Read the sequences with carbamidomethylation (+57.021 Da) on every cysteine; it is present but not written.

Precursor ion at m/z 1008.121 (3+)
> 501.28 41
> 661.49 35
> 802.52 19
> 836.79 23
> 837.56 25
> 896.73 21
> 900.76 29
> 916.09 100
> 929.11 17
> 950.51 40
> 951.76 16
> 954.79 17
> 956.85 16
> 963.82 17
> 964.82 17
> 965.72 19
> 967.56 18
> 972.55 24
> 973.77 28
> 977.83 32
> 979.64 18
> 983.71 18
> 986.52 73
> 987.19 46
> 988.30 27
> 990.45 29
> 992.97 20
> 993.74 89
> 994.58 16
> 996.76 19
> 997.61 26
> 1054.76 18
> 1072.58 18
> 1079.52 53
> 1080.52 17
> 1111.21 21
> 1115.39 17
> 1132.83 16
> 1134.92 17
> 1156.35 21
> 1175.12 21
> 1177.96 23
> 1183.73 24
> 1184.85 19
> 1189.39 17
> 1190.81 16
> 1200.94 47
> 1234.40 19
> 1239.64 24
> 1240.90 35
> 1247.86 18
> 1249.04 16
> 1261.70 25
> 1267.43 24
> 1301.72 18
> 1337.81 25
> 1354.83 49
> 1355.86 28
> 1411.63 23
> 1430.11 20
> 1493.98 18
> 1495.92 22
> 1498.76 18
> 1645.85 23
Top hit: (carb)-IAGENPDYHTEDLFNAIENGDYPAWK, probability 30%
Measured neutral mass: 3021.341 Da
Marked peaks: 501.28 y4; 916.09 b16 2+; 950.51 y8; 972.55 b17 2+; 1079.52 y9; 1080.52 y9 isotope; 1261.70 b22 2+; 1498.76 b13; 1645.85 b14

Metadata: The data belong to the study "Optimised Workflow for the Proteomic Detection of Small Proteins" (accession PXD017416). The sample was obtained from Bacillus subtilis subsp. subtilis str. 168. Experimental condition: strain: 168 trp+; material: cells; extract: Lys-C digest; method: LTQ Orbitrap Elite, CID. For these spectra the fragmentation method was CID. Fragment masses are of low resolution, good to about 0.5 m/z.